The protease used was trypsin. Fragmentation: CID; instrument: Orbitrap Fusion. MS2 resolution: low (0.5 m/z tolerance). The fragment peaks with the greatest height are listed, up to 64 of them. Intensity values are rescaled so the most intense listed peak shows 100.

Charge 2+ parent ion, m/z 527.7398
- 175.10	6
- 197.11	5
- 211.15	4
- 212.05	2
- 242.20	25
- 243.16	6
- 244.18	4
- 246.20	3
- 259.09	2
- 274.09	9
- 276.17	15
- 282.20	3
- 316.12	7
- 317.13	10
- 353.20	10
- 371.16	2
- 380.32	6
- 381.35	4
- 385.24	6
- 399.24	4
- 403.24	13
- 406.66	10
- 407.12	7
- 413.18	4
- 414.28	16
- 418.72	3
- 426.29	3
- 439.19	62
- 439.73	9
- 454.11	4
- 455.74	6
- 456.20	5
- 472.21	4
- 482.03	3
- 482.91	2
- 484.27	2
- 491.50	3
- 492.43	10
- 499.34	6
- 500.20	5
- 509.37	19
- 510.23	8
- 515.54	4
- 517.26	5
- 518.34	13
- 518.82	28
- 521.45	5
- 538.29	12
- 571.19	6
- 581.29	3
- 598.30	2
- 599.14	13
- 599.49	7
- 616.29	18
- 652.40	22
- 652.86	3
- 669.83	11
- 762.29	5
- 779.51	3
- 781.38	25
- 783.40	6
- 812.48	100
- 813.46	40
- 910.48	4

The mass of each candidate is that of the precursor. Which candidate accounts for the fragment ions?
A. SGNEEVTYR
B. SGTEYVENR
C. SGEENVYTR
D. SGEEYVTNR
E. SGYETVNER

It's C: SGEENVYTR. Matched b and y ions per candidate: 9 for A, 8 for B, 14 for C, 8 for D and 7 for E.

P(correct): 99%
Fragment annotation: 175.10: y1 | 246.20: a3 | 274.09: b3 | 276.17: y2 | 403.24: b4 | 439.19: y3 | 455.74: y7 2+ | 484.27: y8 2+ | 517.26: b5 | 518.82: p-H2O 2+ | 538.29: y4 | 598.30: b6-H2O | 599.14: b6-NH3 | 616.29: b6 | 652.40: y5 | 762.29: b7-NH3 | 781.38: y6 | 910.48: y7